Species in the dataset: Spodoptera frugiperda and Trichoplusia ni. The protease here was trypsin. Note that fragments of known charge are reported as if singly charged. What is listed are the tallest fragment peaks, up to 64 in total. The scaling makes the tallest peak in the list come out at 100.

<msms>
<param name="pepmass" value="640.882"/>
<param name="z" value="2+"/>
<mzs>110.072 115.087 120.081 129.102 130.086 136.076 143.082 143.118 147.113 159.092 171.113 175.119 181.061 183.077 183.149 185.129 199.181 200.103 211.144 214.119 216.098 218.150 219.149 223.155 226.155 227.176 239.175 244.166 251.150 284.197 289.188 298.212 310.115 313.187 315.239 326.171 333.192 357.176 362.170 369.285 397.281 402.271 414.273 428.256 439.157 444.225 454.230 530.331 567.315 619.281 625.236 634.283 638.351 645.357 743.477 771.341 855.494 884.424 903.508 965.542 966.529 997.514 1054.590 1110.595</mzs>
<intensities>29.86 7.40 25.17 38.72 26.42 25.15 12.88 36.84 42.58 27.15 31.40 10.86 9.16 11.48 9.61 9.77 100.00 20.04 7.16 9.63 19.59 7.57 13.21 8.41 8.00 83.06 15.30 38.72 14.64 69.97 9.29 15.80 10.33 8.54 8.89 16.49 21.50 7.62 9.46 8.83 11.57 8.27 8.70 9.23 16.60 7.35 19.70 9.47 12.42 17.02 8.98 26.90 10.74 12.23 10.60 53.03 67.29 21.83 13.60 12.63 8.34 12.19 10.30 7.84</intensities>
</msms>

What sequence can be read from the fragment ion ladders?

Since the precursor at m/z 640.882 has charge 2+, its neutral mass is 1279.749 Da.

y series | from C-terminus | start H2O + H+ (19.018):
y1 147.113: +128.095 = K
y2 218.150: +71.037 = A
y3 289.188: +71.038 = A
y4 402.271: +113.083 = L/I
y5 530.331: +128.060 = Q
y6 645.357: +115.026 = D
y8 855.494: +210.137 = a gap that fits L/I + P (order open)
y10 1054.590: +199.096 = a gap that fits A + Q (order open)
Whole peptide (MH+) minus the last y ion: 226.17 = a gap consistent with L/I + L/I

With a proton (1.007) as the starting point, the b ladder from the N-terminus reads:
b2 227.176: +226.169 = a gap consistent with L/I + L/I
b3 298.212: +71.036 = A

Between the cleavages of b 298.212 and y 855.494, by the precursor mass: 128.06 = Q

Partial sequence: [gap 226.169]AQ[gap 210.137]DQLAAK. Mass does not tell L from I, so L stands for either.

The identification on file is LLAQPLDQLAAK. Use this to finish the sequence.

The gap of 226.169 is LL, calculated 226.168.
The gap of 210.137 is PL, calculated 210.137.
Its calculated mass is 1279.750 Da, and the precursor gives 1279.749.

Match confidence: very strong, 99%
Annotated peaks: {"y1 +K": 147.113, "y2 +A": 218.150, "y3 +A": 289.188, "y4 +L": 402.271, "y5 +Q": 530.331, "y6 +D": 645.357, "y8 +PL": 855.494, "y10 +AQ": 1054.590, "b2 +LL": 227.176, "b3 +A": 298.212, "y1-H2O": 129.102, "y1-NH3": 130.086, "y9-H2O": 965.542, "y9-NH3": 966.529, "a2": 199.181, "int(LAQ)": 313.187, "int(PLD)": 326.171, "int(LDQ)": 357.176, "int(QPLD)": 454.230, "int(PLDQL)": 567.315, "int(PLDQLA)": 638.351}